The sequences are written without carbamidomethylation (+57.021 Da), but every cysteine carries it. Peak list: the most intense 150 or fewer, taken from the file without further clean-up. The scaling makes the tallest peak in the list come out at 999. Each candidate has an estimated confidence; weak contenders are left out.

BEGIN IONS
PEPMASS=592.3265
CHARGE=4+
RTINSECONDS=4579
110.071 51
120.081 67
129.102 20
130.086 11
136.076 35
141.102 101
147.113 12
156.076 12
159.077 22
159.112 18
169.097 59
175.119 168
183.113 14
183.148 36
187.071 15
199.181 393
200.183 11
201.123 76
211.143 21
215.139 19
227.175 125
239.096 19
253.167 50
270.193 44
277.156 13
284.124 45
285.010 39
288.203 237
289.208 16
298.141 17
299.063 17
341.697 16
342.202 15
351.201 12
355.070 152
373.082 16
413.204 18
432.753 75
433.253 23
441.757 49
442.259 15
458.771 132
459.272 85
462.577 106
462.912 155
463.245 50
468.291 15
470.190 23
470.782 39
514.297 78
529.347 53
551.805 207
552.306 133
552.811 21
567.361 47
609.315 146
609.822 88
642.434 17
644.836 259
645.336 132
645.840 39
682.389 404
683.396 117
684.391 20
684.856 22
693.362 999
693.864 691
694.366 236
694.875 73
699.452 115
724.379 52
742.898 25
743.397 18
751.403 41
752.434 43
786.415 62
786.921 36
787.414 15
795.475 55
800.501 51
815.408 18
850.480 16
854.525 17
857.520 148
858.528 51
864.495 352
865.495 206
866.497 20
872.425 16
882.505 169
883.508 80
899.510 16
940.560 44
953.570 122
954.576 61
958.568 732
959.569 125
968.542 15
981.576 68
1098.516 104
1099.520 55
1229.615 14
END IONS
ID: LRPTVDISVPADADFVRPELR (confidence 99%)
Monoisotopic mass: 2365.2754 Da
Intensity explained: 68%
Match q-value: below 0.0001
Protein match: Ketol-acid reductoisomerase, chloroplastic (LOC101257242, A0A3Q7JST6)
Taxon: Solanum lycopersicum
Residues the ladder does not order: L1-R2, P3-T4, A13-D14, F15-R17, P18-E19
Fragment annotation: y1 (175.119), y2 (288.203), y4 (514.297), y7 2+ (458.771), y9 2+ (551.805), y10 2+ (609.315), y11 2+ (644.836), y12 2+ (693.362), y12 3+ (462.577), y13 2+ (742.898), y14 2+ (786.415), b2 (270.193), b4 (468.291), b5 (567.361), b6 (682.389), b6 2+ (341.697), b7 (795.475), b8 (882.505), b8 2+ (441.757), b9 (981.576), y6-NH3 (752.434), y7-NH3 (899.510), y12-NH3 2+ (684.856), b2-NH3 (253.167), b8-H2O (864.495), b8-H2O 2+ (432.753), int(PA-CO) (141.102), int(AD-CO) (159.077), int(PA) (169.097), int(TV-H2O) (183.113), int(AD) (187.071), int(TV) (201.123), int(PAD) (284.124), int(PTVD) (413.204), int(PADAD) (470.190), Imm-F (120.081), y2 isotope (289.208), b8-H2O 2+ isotope (433.253), b8 2+ isotope (442.259), y7 2+ isotope (459.272), y12 3+ isotope (462.912), y12 3+ 2nd isotope (463.245), y9 2+ isotope (552.306), y9 2+ 2nd isotope (552.811), y10 2+ isotope (609.822), y11 2+ isotope (645.336), y11 2+ 2nd isotope (645.840), b6 isotope (683.396), y12 2+ isotope (693.864), y12 2+ 2nd isotope (694.366), y13 2+ isotope (743.397), y14 2+ isotope (786.921), b8-H2O isotope (865.495), b8-H2O 2nd isotope (866.497), b8 isotope (883.508)
Looks chimeric with: LITGTGLQLLR, 2+, precursor 592.87. Ions: b2 (227.175), y4 (529.347), y5 (642.434), y6 (699.452), y7 (800.501), y8 (857.520), y9 (958.568)

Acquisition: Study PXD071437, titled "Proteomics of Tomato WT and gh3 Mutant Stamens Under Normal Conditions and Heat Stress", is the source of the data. The sample analysed here came from Solanum lycopersicum. The protease used was trypsin. Instrument used: Q Exactive.